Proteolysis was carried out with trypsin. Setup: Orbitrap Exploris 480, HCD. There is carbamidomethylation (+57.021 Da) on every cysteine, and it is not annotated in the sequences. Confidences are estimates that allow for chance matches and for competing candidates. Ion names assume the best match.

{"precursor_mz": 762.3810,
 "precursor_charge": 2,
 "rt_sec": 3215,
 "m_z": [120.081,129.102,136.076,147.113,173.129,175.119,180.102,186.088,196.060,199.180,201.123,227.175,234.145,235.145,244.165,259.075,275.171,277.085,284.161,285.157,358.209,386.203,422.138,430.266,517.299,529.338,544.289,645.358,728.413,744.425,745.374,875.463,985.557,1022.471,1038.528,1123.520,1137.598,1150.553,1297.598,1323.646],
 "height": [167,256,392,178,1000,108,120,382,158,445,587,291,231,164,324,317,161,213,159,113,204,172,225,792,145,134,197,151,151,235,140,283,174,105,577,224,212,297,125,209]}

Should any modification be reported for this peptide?
Modified: yes (oxidation on M3).

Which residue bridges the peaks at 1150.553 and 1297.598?
The spacing of 147.045 matches methionine (M) with oxidation, whose residue mass is 147.035.

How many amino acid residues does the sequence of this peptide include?
A total of 13 residues.

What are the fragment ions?
147.113 -> y1 +K; 244.165 -> y2 +P; 358.209 -> y3 +N; 544.289 -> y4 +W; 728.413 -> y6 +AI; 1150.553 -> y10; 1297.598 -> y11 +M(+15.99); 227.175 -> b2 +IL; 129.102 -> y1-18; 199.180 -> a2; 136.076 -> immonium Y

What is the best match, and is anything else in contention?
ILM(+15.99)GSDYAIWNPK
Est. probability: 99%
Competing matches: none

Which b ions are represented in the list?
b2.

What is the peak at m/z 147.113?
That peak, m/z 147.113, is y1: the last residue (K), charge 1+.

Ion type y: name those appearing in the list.
y1, y2, y3, y4, y6, y10 and y11.

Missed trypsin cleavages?
No site was missed.